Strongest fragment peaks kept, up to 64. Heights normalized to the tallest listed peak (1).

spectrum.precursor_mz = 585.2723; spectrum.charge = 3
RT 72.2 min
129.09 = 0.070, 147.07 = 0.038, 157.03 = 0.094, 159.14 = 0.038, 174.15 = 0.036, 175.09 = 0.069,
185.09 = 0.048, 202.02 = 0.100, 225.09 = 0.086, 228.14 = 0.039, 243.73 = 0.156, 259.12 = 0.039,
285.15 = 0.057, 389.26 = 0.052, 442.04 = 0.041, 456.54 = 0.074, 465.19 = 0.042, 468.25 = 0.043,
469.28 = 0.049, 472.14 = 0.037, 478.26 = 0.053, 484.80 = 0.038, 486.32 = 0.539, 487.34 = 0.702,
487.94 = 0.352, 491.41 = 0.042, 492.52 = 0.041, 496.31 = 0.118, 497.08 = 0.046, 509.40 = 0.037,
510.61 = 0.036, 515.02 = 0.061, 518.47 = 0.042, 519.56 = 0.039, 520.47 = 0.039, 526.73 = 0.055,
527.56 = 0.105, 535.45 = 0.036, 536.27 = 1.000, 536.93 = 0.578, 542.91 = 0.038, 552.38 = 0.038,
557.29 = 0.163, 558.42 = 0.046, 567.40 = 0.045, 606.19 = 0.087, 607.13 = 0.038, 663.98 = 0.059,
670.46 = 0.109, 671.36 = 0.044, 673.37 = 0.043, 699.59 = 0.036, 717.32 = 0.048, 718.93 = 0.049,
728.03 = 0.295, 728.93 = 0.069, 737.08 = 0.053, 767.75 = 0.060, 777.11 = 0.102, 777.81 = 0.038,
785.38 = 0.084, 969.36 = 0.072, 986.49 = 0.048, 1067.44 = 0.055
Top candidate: SNGANRDS[+79.9663]SDLAPTLR
Certainty: uncertain
Could also be: SNGANRDSS[+79.9663]DLAPTLR (uncertain)
Protein: Cell division control protein 24 (CDC24, P11433) | Location: 93-108
What each peak is for the leading candidate: 175.09 (y1+ +R); 389.26 (y3+ +TL); 486.32 (y4+ +P); 243.73 (y4++); 557.29 (y5+ +A); 670.46 (y6+ +L); 785.38 (y7+ +D); 520.47 (y9++ +S[+79.9663]S); 777.11 (y14++); 202.02 (b2+ +SN); 259.12 (b3+ +G); 969.36 (b9+); 468.25 (y4-H2O+); 469.28 (y4-NH3+); 663.98 (y12-H3PO4++); 728.03 (y14-H3PO4++); 185.09 (b2-NH3+); 174.15 (a2+); 558.42 (y5+ M+1); 671.36 (y6+ M+1)

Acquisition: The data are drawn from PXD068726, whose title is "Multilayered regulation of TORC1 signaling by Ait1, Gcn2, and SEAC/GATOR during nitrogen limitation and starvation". Species: Saccharomyces cerevisiae. Enzyme: trypsin. The instrument was Orbitrap Fusion Lumos. Expect fragment mass errors of up to 0.5 m/z.